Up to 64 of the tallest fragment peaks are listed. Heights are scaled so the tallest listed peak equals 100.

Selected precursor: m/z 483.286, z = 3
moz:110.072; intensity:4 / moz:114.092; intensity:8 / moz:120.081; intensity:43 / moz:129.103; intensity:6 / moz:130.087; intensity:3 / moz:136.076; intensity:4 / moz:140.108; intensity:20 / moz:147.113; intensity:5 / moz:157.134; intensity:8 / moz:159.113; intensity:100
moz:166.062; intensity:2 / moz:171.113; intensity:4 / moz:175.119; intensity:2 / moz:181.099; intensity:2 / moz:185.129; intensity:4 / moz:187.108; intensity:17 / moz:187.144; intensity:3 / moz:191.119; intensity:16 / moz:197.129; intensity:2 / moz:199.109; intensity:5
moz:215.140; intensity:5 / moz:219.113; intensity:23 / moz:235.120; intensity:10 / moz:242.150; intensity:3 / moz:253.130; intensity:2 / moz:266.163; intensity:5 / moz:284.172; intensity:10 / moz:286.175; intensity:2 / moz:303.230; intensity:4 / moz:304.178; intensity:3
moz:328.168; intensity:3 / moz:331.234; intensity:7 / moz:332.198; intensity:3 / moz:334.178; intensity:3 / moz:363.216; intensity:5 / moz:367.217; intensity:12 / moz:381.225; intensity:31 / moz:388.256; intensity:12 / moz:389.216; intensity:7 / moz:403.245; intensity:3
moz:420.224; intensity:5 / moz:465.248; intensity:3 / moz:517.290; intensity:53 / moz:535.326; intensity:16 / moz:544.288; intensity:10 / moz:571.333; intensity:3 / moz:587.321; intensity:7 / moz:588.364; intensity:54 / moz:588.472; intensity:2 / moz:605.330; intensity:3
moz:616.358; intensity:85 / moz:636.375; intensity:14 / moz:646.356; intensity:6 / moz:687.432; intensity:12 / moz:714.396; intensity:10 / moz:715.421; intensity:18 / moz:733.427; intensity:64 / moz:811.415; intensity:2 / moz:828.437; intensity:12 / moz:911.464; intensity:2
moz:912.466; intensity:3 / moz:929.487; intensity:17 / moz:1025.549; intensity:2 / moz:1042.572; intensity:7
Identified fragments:
mz,ion
120.081,immonium F
129.103,y1-H2O+
130.087,y1-NH3+
147.113,y1+
171.113,internal PT-CO
181.099,internal PT-H2O
197.129,internal VP
199.109,internal PT
242.150,internal GK(+56.03)
304.178,b2+
331.234,y2+
367.217,y6++
388.256,y3+
389.216,internal FGK(+56.03)
403.245,b3+
517.290,b4+
535.326,y4+
587.321,internal PTFGK(+56.03)
588.364,a5+
616.358,b5+
636.375,y5+
687.432,a6+
715.421,b6+
733.427,y6+
Peptide call: RFVNVVPTFGK(+56.03)K, 90%
Formula: C69H110N18O16 | Intensity explained: 53% | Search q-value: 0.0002 | From protein: Ubiquitin-like FUBI-ribosomal protein eS30 fusion protein (FAU, P62861) | Protein positions: 115-126 | Neutral mass: 1446.836 Da | Residues whose order the peaks leave open: R1-F2

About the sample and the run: Sample: Homo sapiens. Sample conditions: strain: U2OS; material: cells (histone gel bands from total extract). The peptides come from proteins digested with trypsin. Fragmentation by HCD; spectra measured on Q Exactive HF.